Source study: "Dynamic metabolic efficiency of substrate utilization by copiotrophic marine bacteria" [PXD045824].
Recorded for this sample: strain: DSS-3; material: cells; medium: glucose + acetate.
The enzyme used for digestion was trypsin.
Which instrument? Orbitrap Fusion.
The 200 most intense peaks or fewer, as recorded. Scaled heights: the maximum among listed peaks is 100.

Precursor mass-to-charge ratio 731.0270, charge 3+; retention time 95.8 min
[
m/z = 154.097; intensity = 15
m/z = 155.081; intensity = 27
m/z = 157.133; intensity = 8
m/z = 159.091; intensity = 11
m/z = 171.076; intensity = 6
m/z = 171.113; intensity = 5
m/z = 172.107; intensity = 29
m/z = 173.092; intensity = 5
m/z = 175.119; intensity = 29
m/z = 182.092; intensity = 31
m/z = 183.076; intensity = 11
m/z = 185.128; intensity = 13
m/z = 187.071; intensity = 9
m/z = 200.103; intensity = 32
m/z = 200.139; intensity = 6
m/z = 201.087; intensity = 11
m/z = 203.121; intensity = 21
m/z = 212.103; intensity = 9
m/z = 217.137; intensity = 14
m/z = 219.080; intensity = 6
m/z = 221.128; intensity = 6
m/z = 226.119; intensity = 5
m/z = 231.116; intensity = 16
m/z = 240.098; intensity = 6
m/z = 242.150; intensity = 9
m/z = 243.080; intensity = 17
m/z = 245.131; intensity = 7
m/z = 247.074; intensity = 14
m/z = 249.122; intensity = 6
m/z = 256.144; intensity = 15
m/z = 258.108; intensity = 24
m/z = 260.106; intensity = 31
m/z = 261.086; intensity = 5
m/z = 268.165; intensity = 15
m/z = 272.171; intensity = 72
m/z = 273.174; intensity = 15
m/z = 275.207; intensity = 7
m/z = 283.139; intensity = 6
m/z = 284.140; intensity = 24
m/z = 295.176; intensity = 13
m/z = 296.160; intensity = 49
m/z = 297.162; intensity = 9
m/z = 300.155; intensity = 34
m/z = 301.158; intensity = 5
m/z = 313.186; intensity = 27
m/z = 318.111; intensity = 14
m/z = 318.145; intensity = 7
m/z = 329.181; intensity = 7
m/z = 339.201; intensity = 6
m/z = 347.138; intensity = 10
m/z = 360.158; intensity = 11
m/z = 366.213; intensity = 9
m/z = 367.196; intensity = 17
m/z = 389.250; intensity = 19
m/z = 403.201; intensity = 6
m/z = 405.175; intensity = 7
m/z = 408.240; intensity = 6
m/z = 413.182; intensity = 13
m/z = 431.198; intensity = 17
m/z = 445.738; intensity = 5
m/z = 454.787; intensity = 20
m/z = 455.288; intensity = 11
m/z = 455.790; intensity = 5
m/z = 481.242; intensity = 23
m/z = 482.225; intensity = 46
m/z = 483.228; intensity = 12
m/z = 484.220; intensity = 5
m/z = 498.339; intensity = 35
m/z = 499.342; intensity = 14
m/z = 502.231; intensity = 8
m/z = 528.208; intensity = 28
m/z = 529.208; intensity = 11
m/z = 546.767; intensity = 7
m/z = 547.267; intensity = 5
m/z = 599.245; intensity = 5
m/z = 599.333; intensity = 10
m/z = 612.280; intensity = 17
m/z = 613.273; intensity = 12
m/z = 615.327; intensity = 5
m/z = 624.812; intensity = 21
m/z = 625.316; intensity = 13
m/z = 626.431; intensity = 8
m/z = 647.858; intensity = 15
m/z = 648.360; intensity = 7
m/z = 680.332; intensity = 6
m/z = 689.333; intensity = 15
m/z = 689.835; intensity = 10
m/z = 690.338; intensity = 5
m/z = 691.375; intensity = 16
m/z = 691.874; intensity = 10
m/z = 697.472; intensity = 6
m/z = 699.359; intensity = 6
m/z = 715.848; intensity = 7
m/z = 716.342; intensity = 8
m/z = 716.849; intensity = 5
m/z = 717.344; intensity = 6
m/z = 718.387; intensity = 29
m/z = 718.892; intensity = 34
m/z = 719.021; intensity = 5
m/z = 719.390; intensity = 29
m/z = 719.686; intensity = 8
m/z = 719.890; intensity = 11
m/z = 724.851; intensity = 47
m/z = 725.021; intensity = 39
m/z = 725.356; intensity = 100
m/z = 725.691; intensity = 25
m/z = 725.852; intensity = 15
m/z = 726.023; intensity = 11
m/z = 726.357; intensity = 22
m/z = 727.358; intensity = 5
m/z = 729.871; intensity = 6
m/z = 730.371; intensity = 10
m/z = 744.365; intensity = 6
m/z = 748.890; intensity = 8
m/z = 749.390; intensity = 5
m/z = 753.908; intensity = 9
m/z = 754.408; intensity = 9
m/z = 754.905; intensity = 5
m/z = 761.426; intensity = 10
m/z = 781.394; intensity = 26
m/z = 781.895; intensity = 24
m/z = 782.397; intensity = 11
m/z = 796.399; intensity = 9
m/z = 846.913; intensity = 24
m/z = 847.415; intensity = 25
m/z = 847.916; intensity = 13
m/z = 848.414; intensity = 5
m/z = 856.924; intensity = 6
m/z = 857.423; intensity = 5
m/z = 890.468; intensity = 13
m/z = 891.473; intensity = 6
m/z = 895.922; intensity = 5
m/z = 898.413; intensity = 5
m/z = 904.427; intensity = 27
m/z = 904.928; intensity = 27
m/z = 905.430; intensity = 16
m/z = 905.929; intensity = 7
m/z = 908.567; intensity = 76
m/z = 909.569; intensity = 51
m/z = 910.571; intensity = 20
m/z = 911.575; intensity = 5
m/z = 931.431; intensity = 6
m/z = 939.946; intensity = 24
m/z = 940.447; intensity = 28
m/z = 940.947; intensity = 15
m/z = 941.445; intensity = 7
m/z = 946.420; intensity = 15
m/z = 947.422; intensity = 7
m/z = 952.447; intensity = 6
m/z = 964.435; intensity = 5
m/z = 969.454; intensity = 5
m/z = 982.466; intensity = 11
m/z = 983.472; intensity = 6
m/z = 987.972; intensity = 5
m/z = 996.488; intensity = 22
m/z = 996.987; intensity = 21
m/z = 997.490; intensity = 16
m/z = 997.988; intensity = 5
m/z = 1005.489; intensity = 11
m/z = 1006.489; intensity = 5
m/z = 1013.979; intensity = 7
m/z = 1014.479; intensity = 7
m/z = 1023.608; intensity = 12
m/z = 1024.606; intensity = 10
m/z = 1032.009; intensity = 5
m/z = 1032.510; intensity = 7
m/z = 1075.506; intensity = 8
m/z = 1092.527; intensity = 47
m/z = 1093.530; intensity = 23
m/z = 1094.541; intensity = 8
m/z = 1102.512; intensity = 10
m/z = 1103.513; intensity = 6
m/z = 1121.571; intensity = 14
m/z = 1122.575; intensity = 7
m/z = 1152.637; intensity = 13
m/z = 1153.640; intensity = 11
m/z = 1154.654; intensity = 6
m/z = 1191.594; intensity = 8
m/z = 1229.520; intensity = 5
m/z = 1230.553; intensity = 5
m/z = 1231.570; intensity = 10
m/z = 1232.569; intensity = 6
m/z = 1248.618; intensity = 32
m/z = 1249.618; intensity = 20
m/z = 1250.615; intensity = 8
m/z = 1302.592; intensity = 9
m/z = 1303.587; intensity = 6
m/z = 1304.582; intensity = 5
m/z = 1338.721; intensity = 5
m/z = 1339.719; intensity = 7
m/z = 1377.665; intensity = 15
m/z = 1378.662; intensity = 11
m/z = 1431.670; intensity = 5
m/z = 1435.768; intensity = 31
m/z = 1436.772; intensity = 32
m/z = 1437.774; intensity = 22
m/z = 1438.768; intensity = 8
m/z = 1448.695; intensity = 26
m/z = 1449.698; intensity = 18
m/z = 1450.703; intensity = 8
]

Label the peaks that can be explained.
mz,ion
275.207,y2
389.250,y3
761.426,y6
890.468,y7
445.738,y7 2+
1005.489,y8
1092.527,y9
546.767,y9 2+
1191.594,y10
1248.618,y11
624.812,y11 2+
1377.665,y12
689.333,y12 2+
1448.695,y13
724.851,y13 2+
781.394,y14 2+
846.913,y15 2+
904.427,y16 2+
939.946,y17 2+
996.488,y18 2+
1032.009,y19 2+
200.103,b2
313.186,b3
1075.506,y9-NH3
680.332,y12-H2O 2+
1431.670,y13-NH3
715.848,y13-H2O 2+
716.342,y13-NH3 2+
895.922,y16-NH3 2+
931.431,y17-NH3 2+
987.972,y18-NH3 2+
182.092,b2-H2O
183.076,b2-NH3
295.176,b3-H2O
296.160,b3-NH3
366.213,b4-H2O
367.196,b4-NH3
481.242,b5-H2O
482.225,b5-NH3
612.280,b6-H2O
796.399,b8-H2O
982.466,b10-H2O
1013.979,b19-H2O 2+
172.107,a2
725.021,prec-H2O 3+
725.356,prec-NH3 3+
157.133,internal AL-CO
173.092,internal AE-CO
185.128,internal AL
187.071,internal AD
201.087,internal AE
217.137,internal MI-CO
219.080,internal DM-CO
240.098,internal AEG-H2O
245.131,internal MI
247.074,internal DM
258.108,internal AEG
300.155,internal LAD
318.111,internal ADM
360.158,internal DMI
431.198,internal LADM
297.162,b3-NH3 M+1
301.158,internal LAD M+1
483.228,b5-NH3 M+1
547.267,y9 2+ M+1
625.316,y11 2+ M+1
689.835,y12 2+ M+1
690.338,y12 2+ M+2
716.849,y13-NH3 2+ M+1
725.691,prec-NH3 3+ M+1
726.023,prec-NH3 3+ M+2
726.357,prec-NH3 3+ M+3
781.895,y14 2+ M+1
782.397,y14 2+ M+2
847.415,y15 2+ M+1
847.916,y15 2+ M+2
848.414,y15 2+ M+3
891.473,y7 M+1
904.928,y16 2+ M+1
905.430,y16 2+ M+2
905.929,y16 2+ M+3
940.447,y17 2+ M+1
940.947,y17 2+ M+2
941.445,y17 2+ M+3
983.472,b10-H2O M+1
996.987,y18 2+ M+1
997.490,y18 2+ M+2
997.988,y18 2+ M+3
1006.489,y8 M+1
1014.479,b19-H2O 2+ M+1
1032.510,y19 2+ M+1
1093.530,y9 M+1
1094.541,y9 M+2
1249.618,y11 M+1
1250.615,y11 M+2
1378.662,y12 M+1
1449.698,y13 M+1
1450.703,y13 M+2

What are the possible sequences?
1. QALADMIAEGVSDETRDNKK, 0.99
Probably mixed in: MQSSTFAPWEDPNAKPLIR (3+), giving y1 175.119, b2 260.106, b3 347.138, y4 498.339, y5 626.431, y6 697.472, y8 908.567, y10 1152.637, y11 1338.721, y12 1435.768